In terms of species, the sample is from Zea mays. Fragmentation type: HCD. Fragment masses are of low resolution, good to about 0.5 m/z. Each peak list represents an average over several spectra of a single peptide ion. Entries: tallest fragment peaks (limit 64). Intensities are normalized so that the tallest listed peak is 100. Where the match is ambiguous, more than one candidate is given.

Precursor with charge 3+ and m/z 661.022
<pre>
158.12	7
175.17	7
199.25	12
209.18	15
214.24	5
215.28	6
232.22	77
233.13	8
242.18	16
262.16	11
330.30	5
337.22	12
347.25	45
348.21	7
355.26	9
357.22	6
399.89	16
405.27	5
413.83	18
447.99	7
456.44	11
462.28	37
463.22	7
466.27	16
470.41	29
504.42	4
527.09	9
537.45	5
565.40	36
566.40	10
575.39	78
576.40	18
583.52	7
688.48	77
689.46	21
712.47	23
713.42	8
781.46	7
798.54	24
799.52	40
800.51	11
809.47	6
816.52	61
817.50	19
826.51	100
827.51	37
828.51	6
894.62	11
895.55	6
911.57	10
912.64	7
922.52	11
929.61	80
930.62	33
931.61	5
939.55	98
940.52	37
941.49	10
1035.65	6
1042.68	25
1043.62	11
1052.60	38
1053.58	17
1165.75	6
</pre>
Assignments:
m/z 158.12: y1-NH3
m/z 175.17: y1
m/z 209.18: b2
m/z 214.24: y2-H2O
m/z 215.28: y2-NH3
m/z 232.22: y2
m/z 330.30: y3-NH3
m/z 337.22: b3
m/z 347.25: y3
m/z 413.83: b7^2
m/z 456.44: y8-H2O^2
m/z 462.28: y4
m/z 463.22: y4 M+1
m/z 466.27: b4
m/z 470.41: b8^2
m/z 527.09: b9^2
m/z 537.45: a5
m/z 565.40: b5
m/z 566.40: b5 M+1
m/z 575.39: y5
m/z 576.40: y5 M+1
m/z 583.52: b10^2
m/z 688.48: y6
m/z 689.46: y6 M+1
m/z 712.47: b6
m/z 713.42: b6 M+1
m/z 798.54: y7-H2O
m/z 799.52: y7-NH3
m/z 800.51: y7-NH3 M+1
m/z 816.52: y7
m/z 817.50: y7 M+1
m/z 826.51: b7
m/z 827.51: b7 M+1
m/z 911.57: y8-H2O or a8
m/z 922.52: b8-NH3
m/z 929.61: y8
m/z 930.62: y8 M+1
m/z 939.55: b8
m/z 940.52: b8 M+1
m/z 1035.65: b9-NH3
m/z 1042.68: y9
m/z 1043.62: y9 M+1
m/z 1052.60: b9
m/z 1053.58: b9 M+1
m/z 1165.75: b10
Best hit: AHQEVFNILLQLLDDGR (0.99)
Molecular formula: C88H141N25O27
Calculated mass: 1980.0429 Da
Matched intensity: 89%
Stretches of unproven order: A1-H2